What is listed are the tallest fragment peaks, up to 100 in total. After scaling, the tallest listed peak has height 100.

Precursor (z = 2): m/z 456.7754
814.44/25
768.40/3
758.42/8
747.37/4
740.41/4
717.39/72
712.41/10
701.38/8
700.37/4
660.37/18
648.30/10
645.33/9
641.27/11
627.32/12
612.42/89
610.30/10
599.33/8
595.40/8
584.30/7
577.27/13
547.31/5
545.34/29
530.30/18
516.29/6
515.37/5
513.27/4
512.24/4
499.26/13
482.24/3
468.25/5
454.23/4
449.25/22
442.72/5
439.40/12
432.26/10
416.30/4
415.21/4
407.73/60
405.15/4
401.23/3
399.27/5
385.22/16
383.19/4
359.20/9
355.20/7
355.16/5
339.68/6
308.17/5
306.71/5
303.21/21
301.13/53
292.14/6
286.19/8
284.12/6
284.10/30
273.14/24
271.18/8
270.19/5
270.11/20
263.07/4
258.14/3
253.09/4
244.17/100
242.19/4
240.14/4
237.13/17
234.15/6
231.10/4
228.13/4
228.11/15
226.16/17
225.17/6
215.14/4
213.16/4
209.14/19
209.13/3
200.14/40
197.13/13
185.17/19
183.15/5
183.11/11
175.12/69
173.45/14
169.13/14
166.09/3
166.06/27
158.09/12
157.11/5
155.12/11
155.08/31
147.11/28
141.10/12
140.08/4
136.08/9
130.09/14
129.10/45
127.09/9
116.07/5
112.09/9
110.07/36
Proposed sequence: YHPVLKR [0.98]
Mods: none
Elemental formula: C43H69N13O9
Monoisotopic mass: 911.5341 Da
Precursor error: +2.3 ppm
Intensity explained: 25%
Bond coverage: 5 of 6
Stretches of unproven order: Y1-H2
Labelled peaks:
  110.07 Imm-H
  112.09 Imm-R-NH3
  136.08 Imm-Y
  157.11 y1-H2O
  158.09 y1-NH3
  175.12 y1
  273.14 a2
  286.19 y2-NH3
  301.13 b2
  303.21 y2
  306.71 y5^2
  399.27 y3-NH3
  416.30 y3
  515.37 y4
  595.40 y5-NH3
  612.42 y5
Probable co-eluting peptide: RIDNQLR (2+, m/z 457.76): b2 270.19, b3 385.22, b4 499.26, y4 530.30, b5 627.32, y5 645.33, b6 740.41, y6 758.42

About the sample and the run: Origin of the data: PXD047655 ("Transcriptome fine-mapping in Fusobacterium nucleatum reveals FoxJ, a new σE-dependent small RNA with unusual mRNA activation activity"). The analysed material came from Fusobacterium nucleatum subsp. nucleatum ATCC 23726. Experimental condition: strain: ATCC 23726; material: cells; genome: NZ_CP028109.1. The digestion used trypsin. Instrument and fragmentation method: Orbitrap Fusion, HCD.